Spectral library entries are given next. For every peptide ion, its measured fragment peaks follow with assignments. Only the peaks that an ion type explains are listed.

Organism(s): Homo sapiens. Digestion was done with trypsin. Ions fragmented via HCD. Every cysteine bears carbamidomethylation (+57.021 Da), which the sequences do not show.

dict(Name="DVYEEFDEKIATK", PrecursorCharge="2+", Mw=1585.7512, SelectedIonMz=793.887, moz=[129.103, 130.087, 136.076, 147.113, 187.108, 215.104, 245.077, 248.161, 265.119, 293.114, 319.200, 422.158, 432.284, 521.189, 560.384, 636.254, 804.446, 951.520, 1080.569, 1209.603], relInt=[291, 91, 1000, 83, 818, 389, 68, 144, 441, 459, 323, 116, 94, 71, 83, 73, 266, 365, 379, 238], label=["y1-H2O", "y1-NH3", "Imm-Y", "y1", "a2", "b2", "int(DE)", "y2", "int(YE-CO)", "int(YE)", "y3", "int(YEE)", "y4", "int(EEFD)", "y5", "b5", "y7", "y8", "y9", "y10"])
How sure: 0.99

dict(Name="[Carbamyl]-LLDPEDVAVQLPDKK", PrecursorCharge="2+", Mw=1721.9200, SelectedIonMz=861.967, moz=[129.102, 147.112, 157.097, 171.112, 185.091, 199.107, 213.086, 227.102, 270.180, 275.208, 299.170, 341.181, 342.129, 385.208, 441.198, 454.265, 457.157, 469.276, 487.287, 512.236, 600.372, 611.302, 669.865, 711.402, 726.329, 728.425, 827.497, 898.534, 997.604, 1112.624, 1241.665, 1338.711, 1453.760], relInt=[1000, 156, 878, 48, 45, 187, 85, 327, 233, 407, 165, 309, 706, 79, 223, 52, 196, 88, 727, 237, 189, 76, 305, 158, 49, 152, 260, 372, 89, 281, 55, 361, 49], label=["a1", "y1", "b1", "int(VA)", "int(DP-CO)", "int(PE-CO)", "int(DP)", "int(PE)", "b2", "y2", "int(AVQ)", "int(PDK)", "int(DPE)", "b3", "int(PEDV)", "int(LPDK)", "int(DPED)", "y4-H2O", "y4", "int(PEDVA)", "y5", "b5", "y12²⁺", "y6-NH3", "b6", "y6", "y7", "y8", "y9", "y10", "y11", "y12", "y13"])
How sure: 0.99

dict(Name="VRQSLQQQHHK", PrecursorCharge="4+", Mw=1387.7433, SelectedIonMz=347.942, moz=[101.071, 110.071, 112.087, 129.102, 130.086, 147.112, 227.131, 239.149, 256.176, 266.160, 275.124, 284.170, 285.166, 372.198, 384.234, 394.691, 403.204, 403.218, 421.229, 443.271, 453.255, 454.239, 471.265, 485.281, 531.276, 532.261, 549.289, 556.354, 584.349, 677.345], relInt=[525, 1000, 114, 402, 241, 273, 195, 776, 340, 357, 235, 447, 142, 205, 331, 678, 102, 95, 251, 392, 267, 252, 983, 186, 107, 127, 132, 91, 99, 107], label=["Imm-Q", "Imm-H", "Imm-R-NH3", "y1-H2O", "y1-NH3", "y1", "b4-H2O²⁺", "b2-NH3", "b2", "y2-H2O", "int(HH)", "y2", "int(RQ)", "int(RQS)", "b3", "y6-NH3²⁺", "y6²⁺", "y3-H2O", "y3", "a4", "b4-H2O", "b4-NH3", "b4", "int(RQSL)", "y4-H2O", "y4-NH3", "y4", "a5", "b5", "y5"])
How sure: 0.99

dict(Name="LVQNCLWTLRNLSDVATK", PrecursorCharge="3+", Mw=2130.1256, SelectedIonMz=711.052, moz=[101.072, 129.103, 130.087, 147.113, 159.092, 185.165, 213.160, 248.161, 319.198, 418.266, 609.345, 634.329, 702.387, 758.928, 838.944, 895.966, 896.465, 950.988, 951.484, 959.994], relInt=[244, 254, 174, 276, 158, 1000, 223, 313, 240, 272, 244, 261, 312, 181, 181, 417, 520, 129, 451, 567], label=["Imm-Q", "y1-H2O", "y1-NH3", "y1", "Imm-W", "a2", "b2", "y2", "y3", "y4", "y11²⁺", "b10-NH3²⁺", "y12²⁺", "y13²⁺", "y14²⁺", "y15²⁺", "y15²⁺+i", "y16-H2O²⁺", "y16-NH3²⁺", "y16²⁺"])
How sure: 0.99

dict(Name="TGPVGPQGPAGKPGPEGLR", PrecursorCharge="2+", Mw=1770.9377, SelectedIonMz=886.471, moz=[101.071, 127.086, 155.081, 175.118, 226.118, 256.128, 283.139, 345.222, 394.209, 412.218, 568.309, 610.322, 619.320, 628.345, 676.345, 680.866, 694.356, 709.376, 725.389, 807.437, 835.946, 836.449, 844.430, 877.461, 877.965, 910.515, 1047.547, 1078.594, 1135.619, 1360.725, 1417.749], relInt=[76, 75, 68, 140, 87, 155, 99, 137, 135, 89, 40, 43, 97, 79, 123, 417, 103, 529, 1000, 468, 89, 113, 78, 106, 323, 164, 112, 407, 367, 320, 300], label=["Imm-Q", "int(GP-CO)", "int(GP)", "y1", "int(PQ)", "b3", "int(GPQ)", "y3", "b5-H2O", "b5", "y12²⁺", "y6-H2O", "b7-H2O", "y6", "b8-H2O", "y14²⁺", "b8", "y15²⁺", "y7", "y17²⁺", "y18²⁺", "y8-NH3", "b10-H2O", "precursor-H2O²⁺", "precursor-NH3²⁺", "y9", "b12", "y11", "y12", "y14", "y15"])
How sure: 0.99